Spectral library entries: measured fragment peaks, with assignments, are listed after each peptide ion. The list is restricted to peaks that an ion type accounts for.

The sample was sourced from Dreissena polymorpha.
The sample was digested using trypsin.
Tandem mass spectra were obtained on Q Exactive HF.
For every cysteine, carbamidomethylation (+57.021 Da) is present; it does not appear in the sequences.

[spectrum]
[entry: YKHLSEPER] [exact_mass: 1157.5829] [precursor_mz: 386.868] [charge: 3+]
1. 84.05,"19" = immonium E-H2O
2. 84.08,"63" = immonium K-NH3
3. 86.10,"98" = immonium L/I
4. 102.06,"22" = immonium E
5. 110.07,"91" = immonium H
6. 136.08,"100" = immonium Y
7. 158.09,"7" = y1-NH3+
8. 175.12,"64" = y1+
9. 201.11,"25" = y3++
10. 223.16,"17" = internal-HL-CO
11. 244.13,"5" = y6+++
12. 251.15,"18" = internal-HL
13. 304.16,"17" = y2+
14. 384.19,"9" = y3-NH3+
15. 401.21,"86" = y3+
16. 429.22,"6" = b3+
17. 512.24,"6" = y4-H2O+
18. 617.29,"29" = y5+
19. 730.38,"7" = y6+
Match probability: 98%

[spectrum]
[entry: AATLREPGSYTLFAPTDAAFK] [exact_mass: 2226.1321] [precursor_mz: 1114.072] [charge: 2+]
1. 199.11,"4" = internal-PT
2. 244.13,"3" = b3+
3. 258.11,"3" = internal-DAA
4. 276.17,"9" = y2-H2O+
5. 277.15,"4" = y2-NH3+
6. 294.18,"46" = y2+
7. 296.12,"9" = internal-PTD-H2O
8. 314.13,"29" = internal-PTD
9. 348.19,"5" = y3-NH3+
10. 365.22,"20" = y3+
11. 385.17,"25" = internal-APTD
12. 436.26,"46" = y4+
13. 456.21,"32" = internal-PTDAA
14. 513.31,"12" = b5+
15. 551.28,"5" = y5+
16. 565.28,"11" = b11-H2O++
17. 574.29,"3" = b11++
18. 603.28,"13" = internal-PTDAAF
19. 621.82,"10" = b12-H2O++
20. 630.84,"4" = b12++
21. 642.36,"19" = b6+
22. 704.36,"4" = b13++
23. 731.38,"9" = y7-H2O+
24. 749.38,"76" = y7+
25. 820.42,"27" = y8+
26. 883.47,"5" = b9+
27. 967.48,"13" = y9+
28. 1046.52,"10" = b10+
29. 1105.06,"9" = precursor-H2O++
30. 1129.56,"4" = b11-H2O+
31. 1147.57,"13" = b11+
32. 1232.66,"10" = a12+
33. 1260.66,"24" = b12+
34. 1407.72,"52" = b13+
35. 1450.76,"48" = a14+
36. 1478.77,"100" = b14+
37. 1585.79,"13" = y15+
38. 1791.89,"38" = b17+
39. 1862.93,"11" = b18+
40. 1905.97,"11" = a19+
41. 1933.98,"18" = b19+
Match probability: 99%

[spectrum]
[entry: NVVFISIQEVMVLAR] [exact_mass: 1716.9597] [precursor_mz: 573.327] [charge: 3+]
1. 120.08,"48" = immonium F
2. 173.13,"8" = internal-IS-CO
3. 175.12,"32" = y1+
4. 186.12,"100" = a2+
5. 201.12,"10" = internal-IS
6. 214.12,"54" = b2+
7. 219.15,"11" = internal-VF-CO
8. 231.12,"7" = internal-VM
9. 246.16,"9" = y2+
10. 247.14,"10" = internal-VF
11. 313.19,"36" = b3+
12. 330.18,"8" = internal-VMV
13. 342.22,"10" = y3-NH3+
14. 359.24,"32" = y3+
15. 458.31,"47" = y4+
16. 460.25,"9" = b4+
17. 589.35,"90" = y5+
18. 642.36,"8" = b6-H2O+
19. 688.42,"62" = y6+
20. 817.46,"64" = y7+
21. 928.50,"9" = y8-NH3+
22. 945.52,"37" = y8+
23. 1145.63,"25" = y10+
Match probability: 99%

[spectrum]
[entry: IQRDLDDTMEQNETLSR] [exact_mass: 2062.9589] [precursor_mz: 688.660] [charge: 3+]
1. 175.12,"30" = y1+
2. 201.12,"4" = internal-LS
3. 226.08,"12" = internal-NE-H2O
4. 233.10,"9" = internal-TM
5. 242.15,"8" = b2+
6. 244.09,"5" = internal-NE
7. 245.12,"14" = y2-NH3+
8. 261.09,"15" = internal-ME
9. 262.15,"45" = y2+
10. 375.24,"34" = y3+
11. 398.25,"5" = b3+
12. 415.21,"14" = y7-H2O++
13. 415.71,"5" = y7-NH3++
14. 428.71,"5" = b7++
15. 470.23,"12" = b8-H2O++
16. 476.28,"64" = y4+
17. 479.23,"14" = b8++
18. 513.28,"15" = b4+
19. 587.31,"13" = y5-H2O+
20. 605.32,"44" = y5+
21. 626.36,"5" = b5+
22. 702.35,"14" = y6-NH3+
23. 719.37,"87" = y6+
24. 730.34,"4" = b12++
25. 741.39,"50" = b6+
26. 829.41,"19" = y7-H2O+
27. 830.40,"36" = y7-NH3+
28. 847.43,"66" = y7+
29. 856.42,"100" = b7+
30. 929.46,"9" = a8+
31. 939.45,"41" = b8-H2O+
32. 957.46,"76" = b8+
33. 959.45,"33" = y8-NH3+
34. 976.47,"74" = y8+
35. 1060.51,"26" = a9+
36. 1088.51,"33" = b9+
37. 1089.50,"14" = y9-H2O+
38. 1107.51,"16" = y9+
39. 1189.56,"15" = a10+
40. 1217.54,"29" = b10+
Match probability: 99%

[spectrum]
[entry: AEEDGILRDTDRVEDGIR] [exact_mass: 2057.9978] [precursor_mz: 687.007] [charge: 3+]
1. 158.09,"8" = y1-NH3+
2. 173.09,"41" = a2+
3. 175.12,"83" = y1+
4. 201.09,"38" = b2+
5. 345.22,"100" = y3+
6. 422.73,"36" = y7++
7. 460.25,"8" = y4+
8. 480.25,"7" = y8++
9. 530.77,"57" = y9++
10. 577.30,"8" = y15+++
11. 588.28,"6" = y10++
12. 589.30,"10" = y5+
13. 620.31,"24" = y16+++
14. 657.82,"8" = y11-NH3++
15. 681.32,"7" = precursor-NH3+++
16. 714.35,"22" = y12-NH3++
17. 799.41,"10" = y14-NH3++
18. 856.93,"10" = y15-NH3++
19. 857.90,"53" = b15++
20. 886.40,"20" = b16++
21. 921.45,"10" = y16-NH3++
22. 921.95,"18" = y16-NH3++ M+1
23. 999.47,"29" = b9+
24. 1215.56,"8" = b11+
Match probability: 99%

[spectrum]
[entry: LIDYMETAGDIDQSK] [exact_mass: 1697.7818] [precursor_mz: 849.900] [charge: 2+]
1. 129.07,"3" = internal-AG
2. 129.10,"24" = y1-H2O+
3. 130.09,"4" = y1-NH3+
4. 136.08,"38" = immonium Y
5. 147.11,"5" = y1+
6. 199.18,"100" = a2+
7. 201.12,"10" = internal-ID-CO
8. 227.18,"36" = b2+
9. 229.12,"10" = internal-ID
10. 234.14,"16" = y2+
11. 244.09,"6" = internal-DQ
12. 251.10,"26" = internal-DY-CO
13. 261.09,"11" = internal-ME
14. 267.11,"4" = internal-YM-CO
15. 279.10,"19" = internal-DY
16. 295.11,"6" = internal-YM
17. 342.20,"76" = b3+
18. 344.19,"13" = y3-H2O+
19. 345.18,"16" = y3-NH3+
20. 357.18,"4" = internal-IDQ
21. 362.21,"23" = y3+
22. 392.18,"11" = internal-IDY
23. 410.14,"17" = internal-DYM
24. 477.23,"23" = y4+
25. 505.27,"6" = b4+
26. 523.24,"4" = y10-H2O++
27. 539.18,"4" = internal-DYME
28. 572.31,"4" = y5-H2O+
29. 590.31,"34" = y5+
30. 705.34,"14" = y6+
31. 762.36,"53" = y7+
32. 833.40,"40" = y8+
33. 934.44,"51" = y9+
34. 1045.47,"19" = y10-H2O+
35. 1063.49,"38" = y10+
36. 1176.53,"5" = y11-H2O+
37. 1194.53,"45" = y11+
38. 1357.60,"15" = y12+
39. 1454.61,"5" = y13-H2O+
40. 1455.59,"4" = y13-NH3+
41. 1472.63,"26" = y13+
Match probability: 99%